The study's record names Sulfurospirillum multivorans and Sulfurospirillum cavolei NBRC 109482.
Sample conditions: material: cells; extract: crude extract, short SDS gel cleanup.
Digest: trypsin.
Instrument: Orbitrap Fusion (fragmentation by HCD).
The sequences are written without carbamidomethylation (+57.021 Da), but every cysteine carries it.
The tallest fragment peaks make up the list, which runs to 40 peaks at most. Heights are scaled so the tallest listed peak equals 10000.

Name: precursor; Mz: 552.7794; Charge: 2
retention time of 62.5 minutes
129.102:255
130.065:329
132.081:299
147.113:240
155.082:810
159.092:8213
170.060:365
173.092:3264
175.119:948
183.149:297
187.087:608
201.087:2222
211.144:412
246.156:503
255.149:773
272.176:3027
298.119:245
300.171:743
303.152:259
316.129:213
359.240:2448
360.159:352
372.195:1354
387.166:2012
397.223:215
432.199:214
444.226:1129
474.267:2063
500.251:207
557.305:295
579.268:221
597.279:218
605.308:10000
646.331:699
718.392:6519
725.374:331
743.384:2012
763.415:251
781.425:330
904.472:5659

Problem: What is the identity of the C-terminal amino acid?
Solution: Arginine, i.e. R.

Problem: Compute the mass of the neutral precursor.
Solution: Neutral mass: 1103.544 Da; formula: (m/z − 1.00728) × 2.

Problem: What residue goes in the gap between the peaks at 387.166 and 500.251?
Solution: Between the peaks lies a gap of 113.085, matching leucine or isoleucine (L/I), for which the residue mass is 113.084.

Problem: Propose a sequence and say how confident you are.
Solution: AEWIMDLAR [99%]

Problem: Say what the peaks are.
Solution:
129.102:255 n/a
130.065:329 n/a
132.081:299 n/a
147.113:240 n/a
155.082:810 n/a
159.092:8213 immonium W
170.060:365 n/a
173.092:3264 a2
175.119:948 y1
183.149:297 n/a
187.087:608 n/a
201.087:2222 b2
211.144:412 n/a
246.156:503 y2
255.149:773 n/a
272.176:3027 internal WI-CO
298.119:245 internal EW-H2O
300.171:743 internal WI
303.152:259 n/a
316.129:213 internal EW
359.240:2448 y3
360.159:352 internal IMD
372.195:1354 n/a
387.166:2012 b3
397.223:215 n/a
432.199:214 n/a
444.226:1129 y7-NH3++
474.267:2063 y4
500.251:207 b4
557.305:295 n/a
579.268:221 n/a
597.279:218 n/a
605.308:10000 y5
646.331:699 n/a
718.392:6519 y6
725.374:331 n/a
743.384:2012 n/a
763.415:251 n/a
781.425:330 n/a
904.472:5659 y7

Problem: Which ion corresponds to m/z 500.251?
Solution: At m/z 500.251 the ion is b4, which denotes the first 4 residues (AEWI), charge 1+.

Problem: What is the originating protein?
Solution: Citrate lyase subunit beta (citE, A0AA86ANL9, Sulfurospirillum multivorans), residues 278 to 286.

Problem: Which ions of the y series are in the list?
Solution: y1, y2, y3, y4, y5, y6 and y7.

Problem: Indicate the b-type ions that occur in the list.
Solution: b2, b3 and b4.